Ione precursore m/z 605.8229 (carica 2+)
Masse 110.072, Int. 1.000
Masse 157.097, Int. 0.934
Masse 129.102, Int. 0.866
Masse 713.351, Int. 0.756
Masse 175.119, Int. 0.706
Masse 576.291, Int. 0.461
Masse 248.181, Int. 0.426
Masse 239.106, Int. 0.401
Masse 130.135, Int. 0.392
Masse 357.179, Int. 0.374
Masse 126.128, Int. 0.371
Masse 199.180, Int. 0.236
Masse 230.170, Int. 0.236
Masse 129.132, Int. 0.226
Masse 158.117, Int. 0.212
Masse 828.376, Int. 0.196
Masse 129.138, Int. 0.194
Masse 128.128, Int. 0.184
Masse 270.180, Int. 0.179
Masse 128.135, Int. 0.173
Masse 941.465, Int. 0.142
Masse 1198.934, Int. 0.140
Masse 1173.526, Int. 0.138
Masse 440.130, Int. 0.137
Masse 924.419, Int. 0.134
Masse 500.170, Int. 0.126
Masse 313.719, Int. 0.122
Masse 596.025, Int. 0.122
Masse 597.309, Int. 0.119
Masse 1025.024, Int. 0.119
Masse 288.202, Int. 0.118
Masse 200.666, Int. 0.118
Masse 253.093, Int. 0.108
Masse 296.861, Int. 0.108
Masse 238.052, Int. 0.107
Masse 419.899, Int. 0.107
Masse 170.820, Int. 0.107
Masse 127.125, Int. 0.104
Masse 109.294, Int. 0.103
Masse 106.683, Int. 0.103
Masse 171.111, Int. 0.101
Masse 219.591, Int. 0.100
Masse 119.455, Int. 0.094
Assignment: (carb)-LLLDHQC(cam)LR (very strong, 99%)
Modified residues: carbamylation on the N-terminus and carbamidomethylation on C7; Chemical formula: C51H87N17O15S; Theoretical neutral mass: 1209.6288 Da; Matched intensity: 53%; From protein: Homocysteine-responsive endoplasmic reticulum-resident ubiquitin-like domain member 1 protein (HERPUD1, Q15011); Taxon: Homo sapiens
Labelled peaks:
175.12	y1
288.20	y2
576.29	y4
713.35	y5
357.18	y5^2+
828.38	y6
941.47	y7
157.10	b1
270.18	b2
129.10	a1
597.31	prec-17^2+
253.09	DH internal
110.07	imm. H

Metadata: Organism of origin: Homo sapiens. Experimental condition: strain: U1810; material: lung cancer cell line cells; time: 32 h after transfection; method: TMT-10plex, HiRIEF, Q Exactive. Cleaved with trypsin. Precursor fragmentation: HCD.